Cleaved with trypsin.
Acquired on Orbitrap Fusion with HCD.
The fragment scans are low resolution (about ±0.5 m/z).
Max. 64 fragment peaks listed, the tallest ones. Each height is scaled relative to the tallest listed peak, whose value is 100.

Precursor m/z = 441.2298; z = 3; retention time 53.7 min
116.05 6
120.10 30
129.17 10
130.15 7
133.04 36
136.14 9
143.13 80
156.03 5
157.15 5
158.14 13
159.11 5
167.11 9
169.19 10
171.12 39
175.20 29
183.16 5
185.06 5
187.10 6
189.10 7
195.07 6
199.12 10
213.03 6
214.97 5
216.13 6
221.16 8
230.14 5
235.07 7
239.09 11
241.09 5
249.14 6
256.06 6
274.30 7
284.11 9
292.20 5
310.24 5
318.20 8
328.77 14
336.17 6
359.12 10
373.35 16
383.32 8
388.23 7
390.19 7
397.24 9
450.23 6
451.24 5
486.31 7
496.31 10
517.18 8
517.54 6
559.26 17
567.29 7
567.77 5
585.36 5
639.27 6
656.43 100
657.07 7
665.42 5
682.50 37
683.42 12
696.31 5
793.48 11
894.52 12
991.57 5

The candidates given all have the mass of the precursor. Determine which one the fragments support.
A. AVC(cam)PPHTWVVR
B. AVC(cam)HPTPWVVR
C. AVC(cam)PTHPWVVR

Answer: C
Matching b and y ions: 9 for A, 11 for B and 13 for C.

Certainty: 99%
Assignments:
143.13	a2
158.14	y1-NH3
171.12	b2
175.20	y1
274.30	y2
328.77	y5(2+)
373.35	y3
397.24	y6(2+)
496.31	y8(2+)
559.26	y4
656.43	y5
793.48	y6
894.52	y7
991.57	y8